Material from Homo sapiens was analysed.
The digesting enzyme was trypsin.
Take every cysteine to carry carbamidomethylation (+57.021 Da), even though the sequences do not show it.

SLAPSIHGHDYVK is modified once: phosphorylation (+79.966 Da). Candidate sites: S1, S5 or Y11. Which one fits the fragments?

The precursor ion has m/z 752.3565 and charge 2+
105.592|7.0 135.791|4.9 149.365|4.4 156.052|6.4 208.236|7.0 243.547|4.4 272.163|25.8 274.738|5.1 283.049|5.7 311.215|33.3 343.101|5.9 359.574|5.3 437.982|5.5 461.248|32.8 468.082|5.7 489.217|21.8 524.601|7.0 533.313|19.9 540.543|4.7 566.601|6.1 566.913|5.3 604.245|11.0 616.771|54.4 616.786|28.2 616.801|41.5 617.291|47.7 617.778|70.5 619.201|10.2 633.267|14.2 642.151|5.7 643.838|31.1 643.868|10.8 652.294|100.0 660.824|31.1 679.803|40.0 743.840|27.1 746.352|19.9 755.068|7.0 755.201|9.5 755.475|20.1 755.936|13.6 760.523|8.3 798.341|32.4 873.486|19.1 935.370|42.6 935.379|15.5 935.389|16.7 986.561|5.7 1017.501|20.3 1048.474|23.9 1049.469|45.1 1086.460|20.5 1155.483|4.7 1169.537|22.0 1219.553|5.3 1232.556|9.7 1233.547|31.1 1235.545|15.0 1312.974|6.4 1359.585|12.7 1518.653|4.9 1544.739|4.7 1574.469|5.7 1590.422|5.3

The modification is on Y11: SLAPSIHGHDY[+79.9663]VK. The evidence from y3 at 489.217, y7 at 935.379 and y8 at 1048.474 fits Y11 and not S5. Y11, not S1, is consistent with b3 at 272.163, y10++ at 616.771 and y11++ at 652.294.

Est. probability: 99%
Explained peaks: 489.217 y3 +Y[+79.9663]VK; 604.245 y4 +D; 935.379 y7 +HGH; 1048.474 y8 +I; 1232.556 y10 +PS; 616.771 y10++; 652.294 y11++ +A; 272.163 b3 +SLA; 743.840 precursor-NH3++